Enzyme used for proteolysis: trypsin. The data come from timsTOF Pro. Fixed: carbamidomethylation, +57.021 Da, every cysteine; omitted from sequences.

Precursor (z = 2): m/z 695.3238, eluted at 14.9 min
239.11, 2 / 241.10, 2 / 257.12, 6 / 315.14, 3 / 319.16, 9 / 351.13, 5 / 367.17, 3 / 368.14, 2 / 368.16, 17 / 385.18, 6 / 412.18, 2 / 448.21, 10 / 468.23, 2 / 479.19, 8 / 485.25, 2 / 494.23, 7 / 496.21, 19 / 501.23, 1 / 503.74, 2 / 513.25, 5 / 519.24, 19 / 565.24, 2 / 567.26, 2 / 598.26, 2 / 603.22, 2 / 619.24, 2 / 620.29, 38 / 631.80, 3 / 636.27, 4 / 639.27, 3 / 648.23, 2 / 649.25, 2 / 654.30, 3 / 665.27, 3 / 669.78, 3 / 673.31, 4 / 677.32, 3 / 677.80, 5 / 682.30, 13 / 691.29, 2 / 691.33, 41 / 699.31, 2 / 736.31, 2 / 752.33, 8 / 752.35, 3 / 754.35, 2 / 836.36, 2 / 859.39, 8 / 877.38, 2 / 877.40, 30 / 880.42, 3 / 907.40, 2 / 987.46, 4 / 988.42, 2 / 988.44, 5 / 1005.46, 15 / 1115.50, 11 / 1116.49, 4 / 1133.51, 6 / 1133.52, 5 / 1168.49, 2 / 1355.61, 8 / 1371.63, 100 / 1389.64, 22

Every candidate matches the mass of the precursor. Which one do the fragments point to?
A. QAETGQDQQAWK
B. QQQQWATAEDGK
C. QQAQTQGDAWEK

B
Matched b and y ions by option: 0 for A, 13 for B and 3 for C.

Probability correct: 99%
Assignments: 239.11 -> b2-H2O, 257.12 -> b2, 315.14 -> internal QW, 319.16 -> y3, 367.17 -> b3-H2O, 368.16 -> b3-NH3, 385.18 -> b3, 448.21 -> y4, 485.25 -> a4, 494.23 -> y9-H2O 2+, 496.21 -> b4-NH3, 501.23 -> y5-H2O, 513.25 -> b4, 519.24 -> y5, 567.26 -> y10 2+, 620.29 -> y6, 673.31 -> y7-H2O, 682.30 -> b5-NH3, 691.33 -> y7, 699.31 -> b5, 752.35 -> b6-H2O, 859.39 -> y8-H2O, 877.40 -> y8, 987.46 -> y9-H2O, 988.44 -> y9-NH3, 1005.46 -> y9, 1115.50 -> y10-H2O, 1116.49 -> y10-NH3, 1133.52 -> y10, 1168.49 -> b10-H2O, 1389.64 -> parent